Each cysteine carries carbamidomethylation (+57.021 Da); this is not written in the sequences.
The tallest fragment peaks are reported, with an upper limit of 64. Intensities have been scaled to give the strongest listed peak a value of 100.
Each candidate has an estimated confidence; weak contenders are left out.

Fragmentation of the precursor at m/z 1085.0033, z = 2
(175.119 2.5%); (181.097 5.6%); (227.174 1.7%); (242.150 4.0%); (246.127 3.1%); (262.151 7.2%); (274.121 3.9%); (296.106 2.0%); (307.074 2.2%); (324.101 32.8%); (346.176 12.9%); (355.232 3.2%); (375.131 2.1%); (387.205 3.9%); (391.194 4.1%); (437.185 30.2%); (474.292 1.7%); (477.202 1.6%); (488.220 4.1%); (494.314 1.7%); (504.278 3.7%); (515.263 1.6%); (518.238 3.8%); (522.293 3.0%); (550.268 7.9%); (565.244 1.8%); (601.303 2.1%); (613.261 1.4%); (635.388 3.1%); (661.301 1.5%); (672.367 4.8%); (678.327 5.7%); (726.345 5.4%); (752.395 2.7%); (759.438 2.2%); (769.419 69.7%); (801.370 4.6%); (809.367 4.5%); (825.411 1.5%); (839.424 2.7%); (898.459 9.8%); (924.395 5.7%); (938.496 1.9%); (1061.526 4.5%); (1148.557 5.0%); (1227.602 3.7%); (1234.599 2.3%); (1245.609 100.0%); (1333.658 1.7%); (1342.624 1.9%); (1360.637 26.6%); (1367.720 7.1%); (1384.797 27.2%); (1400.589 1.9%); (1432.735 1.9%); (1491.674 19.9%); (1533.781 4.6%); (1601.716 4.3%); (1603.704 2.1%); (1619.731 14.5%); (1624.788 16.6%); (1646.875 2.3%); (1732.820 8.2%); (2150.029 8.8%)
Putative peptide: YCILQMDPSYEPPALESR (99%)
Chemical formula: C95H145N23O31S2; Calculated mass: 2167.9918 Da; Mass error: +0.1 ppm; Intensity explained: 76%; Bonds covered: 15 of 17; From protein: Bifunctional purine biosynthesis protein ATIC (NEMVEDRAFT_v1g170139, A7SFU6); Taxon: Nematostella vectensis; Measured neutral mass: 2167.992 Da; Order taken from the database: Y1-C2, P13-A14
Assigned peaks: y11 (1245.61); y7 (769.42); b2 (324.10); b3 (437.19); y12 (1360.64); y13 (1491.67); y14 (1619.73); y8 (898.46); y15 (1732.82); b4 (550.27); y2 (262.15); b5 (678.33); b7 (924.40); y10 (1148.56); y6 (672.37); y14-H2O++ (801.37); b6 (809.37); y9 (1061.53); y14-H2O (1601.72); y3 (391.19); int. LQMD (488.22); int. LQ (242.15); int. CI (274.12); int. CIL (387.21); y4 (504.28); y11-H2O (1227.60); int. ILQ (355.23); int. CI-CO (246.13); y7-NH3 (752.40); y1 (175.12); int. QMD (375.13); a2 (296.11); y12-H2O (1342.62); b11 (1400.59); int. IL (227.17); int. CILQ (515.26); b5-NH3 (661.30)

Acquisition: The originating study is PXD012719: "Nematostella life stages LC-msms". The sample was sourced from Nematostella vectensis. The protease here was trypsin. Run on Q Exactive. The peak lists were processed by MaxQuant, which moves fragments of known charge to their 1+ m/z.